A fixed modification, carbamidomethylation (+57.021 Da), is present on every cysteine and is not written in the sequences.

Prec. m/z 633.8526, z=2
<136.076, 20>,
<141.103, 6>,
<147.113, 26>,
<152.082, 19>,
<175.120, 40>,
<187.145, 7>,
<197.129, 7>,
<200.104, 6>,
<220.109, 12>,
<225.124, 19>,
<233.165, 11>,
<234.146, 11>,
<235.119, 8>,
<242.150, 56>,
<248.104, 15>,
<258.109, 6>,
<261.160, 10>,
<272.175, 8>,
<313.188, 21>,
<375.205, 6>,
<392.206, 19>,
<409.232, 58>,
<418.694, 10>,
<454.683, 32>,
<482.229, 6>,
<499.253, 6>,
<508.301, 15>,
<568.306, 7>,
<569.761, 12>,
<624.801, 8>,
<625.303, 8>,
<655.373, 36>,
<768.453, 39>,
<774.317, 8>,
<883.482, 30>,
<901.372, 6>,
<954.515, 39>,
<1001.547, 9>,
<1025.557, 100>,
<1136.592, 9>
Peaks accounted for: 175.120 -> y1 +R, 409.232 -> y3 +PH, 508.301 -> y4 +V, 655.373 -> y5 +F, 768.453 -> y6 +I, 883.482 -> y7 +D, 954.515 -> y8 +A, 1025.557 -> y9 +A, 242.150 -> b2 +LQ, 313.188 -> b3 +A, 499.253 -> b5 +AD, 392.206 -> y3-NH3, 1136.592 -> y10-NH3, 568.306 -> y10-H2O 2+, 225.124 -> b2-NH3, 482.229 -> b5-NH3, 197.129 -> internal VP, 200.104 -> internal QA, 233.165 -> internal IF-CO, 235.119 -> internal PH, 258.109 -> internal AAD, 261.160 -> internal IF
Ranking:
- LQAADIFVPHR, secure
Intensity explained: 71%

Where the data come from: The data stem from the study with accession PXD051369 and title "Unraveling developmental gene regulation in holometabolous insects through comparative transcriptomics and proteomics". The sample derives from Bombyx mori. Sample details: material: whole animal; time: pupa, day 3 post-pupation; stage: pupa. Proteolysis: trypsin. Instrument and fragmentation method: Orbitrap Exploris 480, HCD.